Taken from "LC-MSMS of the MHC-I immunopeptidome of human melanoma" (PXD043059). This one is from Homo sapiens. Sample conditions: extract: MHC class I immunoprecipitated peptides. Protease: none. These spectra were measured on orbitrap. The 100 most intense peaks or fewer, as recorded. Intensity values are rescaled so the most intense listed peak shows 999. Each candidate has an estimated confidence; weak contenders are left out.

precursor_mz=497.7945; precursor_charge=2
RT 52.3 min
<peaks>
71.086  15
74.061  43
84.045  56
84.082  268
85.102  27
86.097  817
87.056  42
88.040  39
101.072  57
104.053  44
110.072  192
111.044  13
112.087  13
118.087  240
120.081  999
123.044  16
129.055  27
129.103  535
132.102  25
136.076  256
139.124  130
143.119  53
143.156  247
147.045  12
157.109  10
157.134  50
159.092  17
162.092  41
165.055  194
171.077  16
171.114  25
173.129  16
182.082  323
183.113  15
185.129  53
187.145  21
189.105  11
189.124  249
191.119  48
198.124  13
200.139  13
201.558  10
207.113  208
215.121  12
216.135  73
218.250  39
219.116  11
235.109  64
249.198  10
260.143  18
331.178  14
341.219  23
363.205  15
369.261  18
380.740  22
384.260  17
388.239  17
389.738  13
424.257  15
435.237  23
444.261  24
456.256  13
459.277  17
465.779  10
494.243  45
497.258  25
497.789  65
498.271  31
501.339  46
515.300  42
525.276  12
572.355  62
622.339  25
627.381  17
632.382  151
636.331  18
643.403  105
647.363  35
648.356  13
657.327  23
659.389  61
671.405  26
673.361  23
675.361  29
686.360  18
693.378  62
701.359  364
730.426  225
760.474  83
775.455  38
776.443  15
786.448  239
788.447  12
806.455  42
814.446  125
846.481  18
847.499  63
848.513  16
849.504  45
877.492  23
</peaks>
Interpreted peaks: 84.082: imm(K-NH3) | 86.097: imm(L/I) | 104.053: imm(M) | 118.087: y1 | 120.081: imm(F) | 157.134: AL-CO internal | 171.114: y2-H2O | 185.129: AL internal | 189.124: y2 | 198.124: SK-H2O internal | 200.139: KA internal | 207.113: a2 | 216.135: SK internal | 235.109: b2 | 260.143: KM internal | 331.178: MKA internal | 363.205: b3 | 380.740: y7 2+ | 384.260: KALA internal | 388.239: KMK internal | 424.257: y8 2+ | 444.261: MKAL internal | 459.277: KMKA internal | 494.243: b4 | 497.789: p 2+ | 501.339: y5 | 622.339: b5 | 632.382: y6 | 675.361: b6-H2O | 693.378: b6 | 760.474: y7 | 788.447: b7-H2O | 806.455: b7 | 847.499: y8 | 849.504: a8 | 877.492: b8
Top hit: FSKMKALAV (confidence 0.99)
PTMs: none | Elemental formula: C46H79N11O11S | Monoisotopic mass: 993.5681 Da | Bonds covered: 8 of 8 | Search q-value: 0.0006